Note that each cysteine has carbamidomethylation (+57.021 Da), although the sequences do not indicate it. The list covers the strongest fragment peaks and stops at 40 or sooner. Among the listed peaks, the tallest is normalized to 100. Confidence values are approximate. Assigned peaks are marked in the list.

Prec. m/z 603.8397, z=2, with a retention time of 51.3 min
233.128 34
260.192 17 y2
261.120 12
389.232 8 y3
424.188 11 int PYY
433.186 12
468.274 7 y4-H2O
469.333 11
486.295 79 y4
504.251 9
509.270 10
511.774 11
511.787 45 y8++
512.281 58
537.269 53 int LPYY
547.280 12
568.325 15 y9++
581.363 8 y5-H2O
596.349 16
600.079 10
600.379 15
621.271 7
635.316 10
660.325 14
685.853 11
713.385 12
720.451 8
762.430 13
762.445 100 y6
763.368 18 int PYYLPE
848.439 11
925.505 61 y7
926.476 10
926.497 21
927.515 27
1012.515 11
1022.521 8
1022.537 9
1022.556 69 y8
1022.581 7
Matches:
* ALPYYLPELK	0.99
PTMs: none | Formula: C60H91N11O15 | Monoisotopic mass: 1205.6696 Da | Mass error: -3.9 ppm | Bond coverage: 7 of 9 | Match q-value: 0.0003 | Protein: Histidinol-phosphate aminotransferase (NEF87_004361, A0ABY6HZS0) | Protein's organism: Candidatus Lokiarchaeum | Measured neutral mass: 1205.665 Da | Order not shown by the fragments: Y5-L6, L9-K10

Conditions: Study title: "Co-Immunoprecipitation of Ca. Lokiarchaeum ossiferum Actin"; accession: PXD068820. The sample was prepared from Candidatus Lokiarchaeum ossiferum. Sample details: material: formaldehyde-crosslinked cell lysate; treatment: anti-Lokiactin antibody pull-down; extract: immunoprecipitation, on-bead digest. Proteins were subjected to digestion with trypsin. Acquisition instrument: timsTOF HT.